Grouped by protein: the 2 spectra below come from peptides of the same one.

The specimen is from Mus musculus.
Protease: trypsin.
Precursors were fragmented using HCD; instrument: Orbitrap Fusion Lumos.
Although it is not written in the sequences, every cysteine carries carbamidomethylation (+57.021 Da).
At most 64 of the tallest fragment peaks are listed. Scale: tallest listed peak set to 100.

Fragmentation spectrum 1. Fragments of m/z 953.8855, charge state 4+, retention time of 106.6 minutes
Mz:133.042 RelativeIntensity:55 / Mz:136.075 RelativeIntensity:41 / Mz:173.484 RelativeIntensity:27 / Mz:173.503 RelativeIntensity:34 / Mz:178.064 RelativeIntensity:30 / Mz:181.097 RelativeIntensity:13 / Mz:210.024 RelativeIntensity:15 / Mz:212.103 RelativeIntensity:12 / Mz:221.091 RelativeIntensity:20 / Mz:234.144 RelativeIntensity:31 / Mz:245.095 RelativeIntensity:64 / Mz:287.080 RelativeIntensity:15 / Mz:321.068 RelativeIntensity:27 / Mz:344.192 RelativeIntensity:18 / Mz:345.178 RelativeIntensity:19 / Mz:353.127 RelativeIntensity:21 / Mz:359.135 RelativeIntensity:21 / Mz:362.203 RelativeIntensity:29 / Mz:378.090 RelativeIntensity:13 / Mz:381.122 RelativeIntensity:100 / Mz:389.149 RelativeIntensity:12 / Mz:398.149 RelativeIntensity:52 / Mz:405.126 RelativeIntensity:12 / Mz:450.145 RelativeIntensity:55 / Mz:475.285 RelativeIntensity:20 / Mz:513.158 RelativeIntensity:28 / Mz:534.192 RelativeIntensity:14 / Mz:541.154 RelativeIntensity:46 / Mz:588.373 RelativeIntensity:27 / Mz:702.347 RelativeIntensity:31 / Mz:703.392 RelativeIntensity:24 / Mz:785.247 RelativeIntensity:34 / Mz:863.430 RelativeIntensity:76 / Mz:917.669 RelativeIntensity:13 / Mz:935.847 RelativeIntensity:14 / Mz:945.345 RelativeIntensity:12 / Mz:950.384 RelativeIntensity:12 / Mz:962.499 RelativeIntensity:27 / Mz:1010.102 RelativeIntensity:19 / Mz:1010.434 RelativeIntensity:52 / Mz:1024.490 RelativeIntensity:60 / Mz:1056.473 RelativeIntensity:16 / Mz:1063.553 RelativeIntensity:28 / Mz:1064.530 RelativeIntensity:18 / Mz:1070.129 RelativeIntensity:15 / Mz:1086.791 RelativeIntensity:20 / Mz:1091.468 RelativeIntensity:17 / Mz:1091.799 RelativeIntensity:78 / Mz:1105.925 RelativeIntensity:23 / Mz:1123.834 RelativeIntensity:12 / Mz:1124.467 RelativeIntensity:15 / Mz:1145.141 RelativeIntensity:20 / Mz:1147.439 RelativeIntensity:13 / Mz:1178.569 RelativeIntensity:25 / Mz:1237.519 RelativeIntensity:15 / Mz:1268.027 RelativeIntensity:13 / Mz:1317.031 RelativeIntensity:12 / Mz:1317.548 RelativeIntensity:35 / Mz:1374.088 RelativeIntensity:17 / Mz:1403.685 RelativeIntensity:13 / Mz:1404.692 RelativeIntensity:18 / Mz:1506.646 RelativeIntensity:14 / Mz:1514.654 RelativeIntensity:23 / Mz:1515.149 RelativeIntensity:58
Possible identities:
#1 YGCCPM[Oxidation]PNAICCSDHLHCCPQDTVCDLIQSK [99%]
Peak annotations:
133.042 immonium C(cam)
136.075 immonium Y
221.091 b2
234.144 y2
344.192 y3-H2O
345.178 y3-NH3
353.127 a3
362.203 y3
378.090 internal GCC
381.122 b3
389.149 internal CDL
405.126 internal CPM[Oxidation]
475.285 y4
513.158 a4
541.154 b4
588.373 y5
702.347 y12++
703.392 y6
785.247 b6
863.430 y7
962.499 y8
1010.102 y25+++
1010.434 y25+++ isotope
1063.553 y9
1091.468 y27+++
1178.569 y10
1317.031 y21++
1403.685 y12
1404.692 y12 isotope
1514.654 y25++
1515.149 y25++ isotope

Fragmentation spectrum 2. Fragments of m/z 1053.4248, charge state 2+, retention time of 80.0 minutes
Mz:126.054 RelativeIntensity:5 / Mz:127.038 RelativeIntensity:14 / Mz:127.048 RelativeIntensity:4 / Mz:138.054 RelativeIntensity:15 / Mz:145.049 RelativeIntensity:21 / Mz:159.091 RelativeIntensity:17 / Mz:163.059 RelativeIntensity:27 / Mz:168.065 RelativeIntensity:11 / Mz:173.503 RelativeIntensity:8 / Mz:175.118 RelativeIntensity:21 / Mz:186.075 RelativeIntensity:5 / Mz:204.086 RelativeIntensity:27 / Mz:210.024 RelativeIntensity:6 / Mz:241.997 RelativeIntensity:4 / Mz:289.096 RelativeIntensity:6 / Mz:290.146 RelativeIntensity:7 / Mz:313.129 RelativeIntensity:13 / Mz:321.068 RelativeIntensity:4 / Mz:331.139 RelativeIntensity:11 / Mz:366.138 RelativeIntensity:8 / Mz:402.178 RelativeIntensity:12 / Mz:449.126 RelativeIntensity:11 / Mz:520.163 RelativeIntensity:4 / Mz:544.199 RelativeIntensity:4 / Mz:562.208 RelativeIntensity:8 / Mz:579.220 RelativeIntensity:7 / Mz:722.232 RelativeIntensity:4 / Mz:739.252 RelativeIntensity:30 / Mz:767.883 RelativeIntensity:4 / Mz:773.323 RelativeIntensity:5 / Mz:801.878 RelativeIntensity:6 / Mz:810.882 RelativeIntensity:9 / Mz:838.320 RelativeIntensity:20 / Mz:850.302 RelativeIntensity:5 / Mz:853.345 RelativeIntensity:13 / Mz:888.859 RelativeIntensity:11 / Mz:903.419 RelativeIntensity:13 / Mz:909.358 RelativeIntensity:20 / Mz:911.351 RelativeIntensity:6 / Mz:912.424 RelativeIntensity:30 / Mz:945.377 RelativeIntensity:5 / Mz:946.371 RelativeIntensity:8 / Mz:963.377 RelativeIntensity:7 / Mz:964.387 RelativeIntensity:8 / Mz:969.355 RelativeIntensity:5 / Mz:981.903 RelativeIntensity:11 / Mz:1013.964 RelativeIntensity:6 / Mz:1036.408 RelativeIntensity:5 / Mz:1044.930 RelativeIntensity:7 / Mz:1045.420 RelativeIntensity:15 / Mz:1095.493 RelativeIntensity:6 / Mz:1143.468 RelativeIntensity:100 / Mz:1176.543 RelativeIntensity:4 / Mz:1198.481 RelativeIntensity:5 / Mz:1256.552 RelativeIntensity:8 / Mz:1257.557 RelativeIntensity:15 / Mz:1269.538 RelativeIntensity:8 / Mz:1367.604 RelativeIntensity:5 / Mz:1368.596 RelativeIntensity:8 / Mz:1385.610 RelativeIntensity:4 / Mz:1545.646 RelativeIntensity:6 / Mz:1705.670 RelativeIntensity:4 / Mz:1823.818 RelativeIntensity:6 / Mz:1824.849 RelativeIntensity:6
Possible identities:
#1 GSWACCQLPHAVCCEDR [99%]
Peak annotations:
127.048 b2-H2O
159.091 immonium W
175.118 y1
289.096 internal CQ
290.146 y2
313.129 b3-H2O
321.068 internal CC
331.139 b3
402.178 b4
449.126 internal CCQ
520.163 internal ACCQ
544.199 b5-H2O
562.208 b5
579.220 y4
722.232 b6
739.252 y5
838.320 y6
850.302 b7
909.358 y7
945.377 b8-H2O
963.377 b8
964.387 b8 isotope
1143.468 y9
1256.552 y10
1367.604 b12

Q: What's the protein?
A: Progranulin (Grn, P28798).

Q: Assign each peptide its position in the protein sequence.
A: YGCCPMPNAICCSDHLHCCPQDTVCDLIQSK (228-258), GSWACCQLPHAVCCEDR (460-476).

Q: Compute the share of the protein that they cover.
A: They cover 8% of the protein, 48 of its 589 residues.